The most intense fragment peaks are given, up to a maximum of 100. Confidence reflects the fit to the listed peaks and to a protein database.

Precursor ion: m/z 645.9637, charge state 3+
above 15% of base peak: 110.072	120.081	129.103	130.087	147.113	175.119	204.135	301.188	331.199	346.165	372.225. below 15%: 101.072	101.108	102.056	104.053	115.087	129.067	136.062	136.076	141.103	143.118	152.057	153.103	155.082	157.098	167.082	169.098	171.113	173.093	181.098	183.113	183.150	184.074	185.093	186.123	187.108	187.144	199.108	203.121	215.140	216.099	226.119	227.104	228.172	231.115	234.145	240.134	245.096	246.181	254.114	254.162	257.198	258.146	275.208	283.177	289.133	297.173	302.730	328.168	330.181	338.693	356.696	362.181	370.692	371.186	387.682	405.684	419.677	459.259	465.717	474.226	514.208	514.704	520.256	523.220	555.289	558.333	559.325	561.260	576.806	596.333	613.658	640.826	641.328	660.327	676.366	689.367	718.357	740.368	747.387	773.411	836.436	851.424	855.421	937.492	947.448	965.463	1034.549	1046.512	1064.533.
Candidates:
- KKSS(+79.97)PM(+15.99)M(+15.99)PTFMVSAPGK (75%)
- KKS(+79.97)SPM(+15.99)M(+15.99)PTFMVSAPGK (25%)
Measured neutral mass: 1934.869 Da
Fragment annotation (first sequence):
b2++: 129.103
y3+: 301.188
y1+: 147.113
F immonium: 120.081
y1-NH3+: 130.087
y2+: 204.135
y4+: 372.225
y5+: 459.259
internal-PT-CO: 171.113
y7+: 689.367
y6+: 558.333
y3-H2O+: 283.177
internal-PT-H2O: 181.098
internal-PT: 199.108
b2+: 257.198
M immonium: 104.053
y8+: 836.436
y2-H2O+: 186.123
internal-VSA-H2O: 240.134
a1+: 101.108
internal-PM(+15.99): 245.096
internal-AP: 169.098
internal-MV-CO: 203.121
internal-VSA: 258.146
internal-AP-CO: 141.103
internal-MV: 231.115
y2-NH3+: 187.108
internal-APG: 226.119
y9+: 937.492
internal-PG: 155.082

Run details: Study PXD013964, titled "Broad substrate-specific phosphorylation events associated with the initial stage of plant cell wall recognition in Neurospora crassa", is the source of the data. In terms of species, the sample is from Neurospora crassa. Experimental condition: strain: FGSC 2489; genotype: wild type; medium: Vogel's salts, pre-grown on 2% sucrose; treatment: cellobiose; dose: 0.5%; time: 2 minute; extract: IMAC phosphopeptide enrichment. These spectra were measured on Q Exactive.